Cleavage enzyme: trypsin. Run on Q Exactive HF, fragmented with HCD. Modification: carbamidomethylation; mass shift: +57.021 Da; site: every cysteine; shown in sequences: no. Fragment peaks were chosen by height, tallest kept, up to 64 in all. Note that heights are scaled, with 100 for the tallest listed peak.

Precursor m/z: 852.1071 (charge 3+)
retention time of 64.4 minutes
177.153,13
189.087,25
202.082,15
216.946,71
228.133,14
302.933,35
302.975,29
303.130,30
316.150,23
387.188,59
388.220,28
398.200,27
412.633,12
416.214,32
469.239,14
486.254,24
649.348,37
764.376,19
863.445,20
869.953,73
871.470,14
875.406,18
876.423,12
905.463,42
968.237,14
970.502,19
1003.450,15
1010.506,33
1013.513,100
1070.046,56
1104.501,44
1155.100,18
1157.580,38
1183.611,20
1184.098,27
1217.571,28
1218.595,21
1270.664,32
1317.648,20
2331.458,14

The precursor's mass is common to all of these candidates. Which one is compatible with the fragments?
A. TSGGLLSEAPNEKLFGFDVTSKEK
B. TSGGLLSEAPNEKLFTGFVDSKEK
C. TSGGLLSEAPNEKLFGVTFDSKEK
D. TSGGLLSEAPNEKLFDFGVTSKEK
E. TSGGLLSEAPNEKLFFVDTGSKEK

TSGGLLSEAPNEKLFFVDTGSKEK, choice E. b and y ions with a match: 12 for A, 12 for B, 12 for C, 12 for D and 15 for E.

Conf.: firm
Peaks accounted for:
649.348 → y6
764.376 → y7
863.445 → y8
1010.506 → y9
1157.580 → y10
1270.664 → y11
869.953 → y15²⁺
905.463 → y16²⁺
1013.513 → y18²⁺
1070.046 → y19²⁺
1155.100 → y21²⁺
1183.611 → y22²⁺
189.087 → b2
303.130 → b4
416.214 → b5
398.200 → b5-H2O
388.220 → a5
202.082 → int SGG
228.133 → int GGL
316.150 → int VDT
469.239 → int PNEK